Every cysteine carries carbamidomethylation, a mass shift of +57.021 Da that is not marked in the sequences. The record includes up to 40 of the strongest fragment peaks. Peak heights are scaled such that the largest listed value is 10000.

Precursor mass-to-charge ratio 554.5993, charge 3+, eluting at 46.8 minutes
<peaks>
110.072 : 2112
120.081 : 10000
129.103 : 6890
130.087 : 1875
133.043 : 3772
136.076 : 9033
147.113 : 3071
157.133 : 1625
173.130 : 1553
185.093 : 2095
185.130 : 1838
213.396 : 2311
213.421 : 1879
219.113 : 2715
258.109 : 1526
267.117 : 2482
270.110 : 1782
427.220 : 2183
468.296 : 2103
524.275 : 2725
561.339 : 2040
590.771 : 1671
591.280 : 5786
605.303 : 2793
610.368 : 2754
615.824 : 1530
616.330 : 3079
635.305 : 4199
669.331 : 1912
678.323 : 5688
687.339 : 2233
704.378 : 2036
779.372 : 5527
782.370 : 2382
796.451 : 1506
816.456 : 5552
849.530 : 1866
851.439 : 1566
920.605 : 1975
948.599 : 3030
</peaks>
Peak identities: 147.113 y1+; 678.323 y7+; 779.372 y8+; 635.305 b5+; 782.370 b6+; 129.103 y1-H2O+; 130.087 y1-NH3+; 120.081 F immonium; 133.043 C(cam) immonium; 136.076 Y immonium
Plausible peptides:
1. KDIYDFTTSGCGGLK (prob. 0.90)
Modifications: only the fixed ones | Theoretical neutral mass: 1660.7767 Da | Matched intensity: 43% | Bond coverage: 5 of 14 | Observed mass: 1660.776 Da | Residues the ladder does not order: K1-D5, S9-L14

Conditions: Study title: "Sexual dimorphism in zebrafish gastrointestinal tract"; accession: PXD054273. Derived from Danio rerio. Conditions of this sample: material: gastrointestinal tract. The digest was prepared with trypsin. Fragment spectra were generated by HCD and measured on Q Exactive HF.